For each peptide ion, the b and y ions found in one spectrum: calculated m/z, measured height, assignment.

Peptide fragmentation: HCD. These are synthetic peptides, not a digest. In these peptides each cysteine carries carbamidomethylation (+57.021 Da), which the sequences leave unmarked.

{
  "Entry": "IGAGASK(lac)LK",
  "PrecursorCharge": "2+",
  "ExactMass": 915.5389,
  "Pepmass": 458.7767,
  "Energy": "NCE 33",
  "moz": [147.113, 171.113, 242.150, 260.197, 299.171, 309.695, 329.182, 338.205, 370.208, 373.724, 402.235, 457.241, 460.313, 547.345, 618.382, 657.357, 675.404, 746.441, 803.462],
  "I": [10, 38, 5, 7, 1, 1, 1, 1, 1, 1, 1, 1, 12, 17, 10, 3, 41, 30, 100],
  "label": ["y1", "b2", "b3", "y2", "b4", "y5(2+)", "b7(2+)", "y6(2+)", "b5", "y7(2+)", "y8(2+)", "b6", "y3", "y4", "y5", "b7", "y6", "y7", "y8"]
}

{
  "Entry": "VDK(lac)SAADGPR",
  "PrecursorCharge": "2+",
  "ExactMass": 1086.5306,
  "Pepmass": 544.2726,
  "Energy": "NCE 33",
  "moz": [175.119, 215.103, 272.172, 329.193, 415.219, 437.225, 444.220, 457.217, 494.738, 502.251, 515.257, 573.288, 586.294, 644.325, 673.326, 759.352, 873.442, 988.469],
  "I": [3, 9, 3, 62, 16, 14, 9, 1, 4, 2, 22, 1, 42, 1, 100, 1, 31, 29],
  "label": ["y1", "b2", "y2", "y3", "b3", "y8(2+)", "y4", "b9(2+)", "y9(2+)", "b4", "y5", "b5", "y6", "b6", "y7", "b7", "y8", "y9"]
}

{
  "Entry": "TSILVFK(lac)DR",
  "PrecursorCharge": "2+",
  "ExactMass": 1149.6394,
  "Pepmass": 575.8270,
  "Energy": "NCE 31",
  "moz": [175.119, 189.087, 290.146, 302.171, 319.169, 368.703, 415.255, 425.245, 481.787, 490.262, 514.324, 525.303, 637.330, 736.399, 849.483, 962.567, 1049.599],
  "I": [65, 41, 7, 43, 3, 2, 17, 9, 2, 16, 4, 2, 100, 97, 95, 16, 3],
  "label": ["y1", "b2", "y2", "b3", "y4(2+)", "y5(2+)", "b4", "y6(2+)", "y7(2+)", "y3", "b5", "y8(2+)", "y4", "y5", "y6", "y7", "y8"]
}

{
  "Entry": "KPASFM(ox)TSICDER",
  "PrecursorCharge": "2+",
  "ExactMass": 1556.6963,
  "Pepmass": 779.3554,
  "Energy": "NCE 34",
  "moz": [175.119, 226.155, 297.192, 304.162, 384.224, 390.191, 419.188, 531.293, 779.376, 1254.549],
  "I": [48, 15, 8, 92, 5, 11, 6, 5, 100, 37],
  "label": ["y1", "b2", "b3", "y2", "b4", "b7(2+)", "y3", "b5", "b7", "b11"]
}

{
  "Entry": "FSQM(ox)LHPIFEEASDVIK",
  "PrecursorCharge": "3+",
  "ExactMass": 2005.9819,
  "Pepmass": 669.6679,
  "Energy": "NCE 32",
  "moz": [147.113, 235.108, 260.197, 359.265, 363.166, 380.676, 429.202, 474.292, 485.744, 559.279, 561.324, 575.803, 623.800, 624.330, 632.361, 692.859, 749.401, 760.345, 761.404, 767.356, 822.919, 824.869, 886.948, 890.447, 930.464, 970.482, 1037.515, 1117.550, 1150.599, 1247.652, 1384.711, 1648.731],
  "I": [93, 95, 85, 33, 9, 2, 8, 12, 13, 7, 29, 5, 6, 43, 34, 28, 5, 23, 67, 3, 26, 1, 15, 47, 65, 10, 62, 8, 13, 100, 6, 6],
  "label": ["y1", "b2", "y2", "y3", "b3", "b6(2+)", "b7(2+)", "y4", "b8(2+)", "b9(2+)", "y5", "y10(2+)", "b10(2+)", "y11(2+)", "y6", "y12(2+)", "y13(2+)", "b6", "y7", "b13(2+)", "y14(2+)", "b14(2+)", "y15(2+)", "y8", "y16(2+)", "b8", "y9", "b9", "y10", "y11", "y12", "b14"]
}

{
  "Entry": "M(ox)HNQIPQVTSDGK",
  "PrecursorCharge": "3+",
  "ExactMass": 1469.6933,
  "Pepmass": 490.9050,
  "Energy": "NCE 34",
  "moz": [147.113, 200.076, 204.134, 254.124, 264.105, 285.102, 319.161, 369.174, 399.145, 406.193, 416.214, 482.737, 507.241, 527.203, 536.785, 606.309, 640.287, 734.368, 831.421, 865.398],
  "I": [22, 2, 42, 1, 14, 30, 13, 2, 27, 23, 24, 4, 53, 100, 10, 49, 42, 18, 54, 4],
  "label": ["y1", "b3(2+)", "y2", "y5(2+)", "b4(2+)", "b2", "y3", "b6(2+)", "b3", "y4", "y8(2+)", "b8(2+)", "y5", "b4", "y10(2+)", "y6", "b5", "y7", "y8", "b7"]
}

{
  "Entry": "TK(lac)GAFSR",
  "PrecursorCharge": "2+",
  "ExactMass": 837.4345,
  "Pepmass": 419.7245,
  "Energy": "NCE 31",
  "moz": [175.119, 262.151, 302.171, 359.193, 369.201, 409.219, 430.230, 480.257, 537.278, 577.298, 664.330, 737.394],
  "I": [11, 4, 15, 4, 17, 6, 1, 9, 100, 1, 1, 10],
  "label": ["y1", "y2", "b2", "b3", "y6(2+)", "y3", "b4", "y4", "y5", "b5", "b6", "y6"]
}

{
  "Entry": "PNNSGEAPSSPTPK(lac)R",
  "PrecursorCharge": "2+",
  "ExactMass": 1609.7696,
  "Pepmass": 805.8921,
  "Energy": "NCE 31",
  "moz": [175.119, 212.103, 326.146, 375.235, 413.178, 472.288, 599.242, 670.279, 670.388, 700.344, 757.366, 757.420, 844.452, 941.396, 941.505, 1012.542, 1141.585, 1198.606, 1236.549, 1285.638, 1399.681, 1513.724],
  "I": [100, 24, 12, 10, 13, 21, 11, 1, 15, 1, 88, 8, 4, 2, 50, 21, 6, 7, 2, 1, 6, 8],
  "label": ["y1", "b2", "b3", "y2", "b4", "y3", "b6", "b7", "y5", "y13(2+)", "y14(2+)", "y6", "y7", "b10", "y8", "y9", "y10", "y11", "b13", "y12", "y13", "y14"]
}

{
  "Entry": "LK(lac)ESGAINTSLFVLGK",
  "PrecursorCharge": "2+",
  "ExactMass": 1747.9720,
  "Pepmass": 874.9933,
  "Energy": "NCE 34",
  "moz": [147.113, 204.134, 314.207, 317.218, 416.287, 443.250, 563.355, 658.341, 676.439, 763.471, 864.519, 978.562, 1091.646, 1219.704, 1306.737, 1435.779],
  "I": [43, 42, 100, 55, 35, 45, 33, 11, 8, 18, 12, 37, 30, 24, 52, 54],
  "label": ["y1", "y2", "b2", "y3", "y4", "b3", "y5", "b6", "y6", "y7", "y8", "y9", "y10", "y12", "y13", "y14"]
}

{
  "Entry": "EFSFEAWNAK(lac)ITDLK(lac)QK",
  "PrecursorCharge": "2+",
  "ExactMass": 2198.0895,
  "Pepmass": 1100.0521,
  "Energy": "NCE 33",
  "moz": [147.113, 275.171, 277.118, 364.150, 475.287, 511.219, 588.372, 640.261, 698.333, 703.398, 711.298, 804.446, 897.378, 917.530, 1082.458, 1117.646, 1188.683, 1302.726, 1488.806, 1559.843],
  "I": [23, 31, 48, 43, 71, 7, 51, 7, 6, 43, 9, 100, 7, 70, 11, 56, 56, 70, 46, 32],
  "label": ["y1", "y2", "b2", "b3", "y3", "b4", "y4", "b5", "b11(2+)", "y5", "b6", "y6", "b7", "y7", "b9", "y8", "y9", "y10", "y11", "y12"]
}

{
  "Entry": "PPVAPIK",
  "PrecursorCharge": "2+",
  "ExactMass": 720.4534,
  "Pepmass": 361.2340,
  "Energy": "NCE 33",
  "moz": [147.113, 195.113, 260.197, 294.181, 312.708, 365.218, 462.271, 527.355, 575.355, 624.408],
  "I": [100, 32, 3, 3, 19, 10, 4, 34, 10, 83],
  "label": ["y1", "b2", "y2", "b3", "y6(2+)", "b4", "b5", "y5", "b6", "y6"]
}